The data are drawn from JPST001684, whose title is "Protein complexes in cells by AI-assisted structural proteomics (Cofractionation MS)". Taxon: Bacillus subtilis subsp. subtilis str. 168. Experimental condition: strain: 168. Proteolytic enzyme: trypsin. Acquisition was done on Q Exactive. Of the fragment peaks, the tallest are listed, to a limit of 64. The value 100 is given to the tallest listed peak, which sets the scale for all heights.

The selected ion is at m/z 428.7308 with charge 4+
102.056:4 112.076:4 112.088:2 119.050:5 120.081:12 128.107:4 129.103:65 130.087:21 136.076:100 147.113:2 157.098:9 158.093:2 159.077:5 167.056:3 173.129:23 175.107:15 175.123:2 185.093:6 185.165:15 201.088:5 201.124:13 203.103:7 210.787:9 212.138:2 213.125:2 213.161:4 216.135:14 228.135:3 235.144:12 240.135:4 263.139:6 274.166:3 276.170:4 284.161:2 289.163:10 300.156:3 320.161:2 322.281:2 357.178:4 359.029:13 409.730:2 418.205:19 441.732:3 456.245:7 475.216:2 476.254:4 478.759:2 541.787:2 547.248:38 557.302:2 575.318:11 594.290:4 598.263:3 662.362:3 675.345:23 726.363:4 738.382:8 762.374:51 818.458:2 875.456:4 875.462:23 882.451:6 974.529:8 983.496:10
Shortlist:
1) FKAEVYVLSKEEGGR - confident
Mods: none
Elemental formula: C77H122N20O24
Calculated monoisotopic mass: 1710.8941 Da
Error: +0.0 ppm
From protein: Elongation factor Tu (tuf, P33166)
Organism: Bacillus subtilis
Observed mass: 1710.894 Da
Residues whose order the peaks leave open: F1-K2, A3-E4, G13-R15
Annotated peaks:
289.16,y3
418.21,y4
547.25,y5
675.35,y6
762.37,y7
875.46,y8
974.53,y9
276.17,b2
476.25,b4
575.32,b5
738.38,b6
158.09,y1-17
478.76,y9-18^2+
557.30,b5-18
173.13,internal-LS-28
185.17,internal-VL-28
201.09,internal-AE
201.12,internal-LS
213.16,internal-VL
216.14,internal-SK
235.14,internal-VY-28
263.14,internal-VY
300.16,internal-AEV
102.06,imm(E)
112.09,imm(R-17)
120.08,imm(F)
136.08,imm(Y)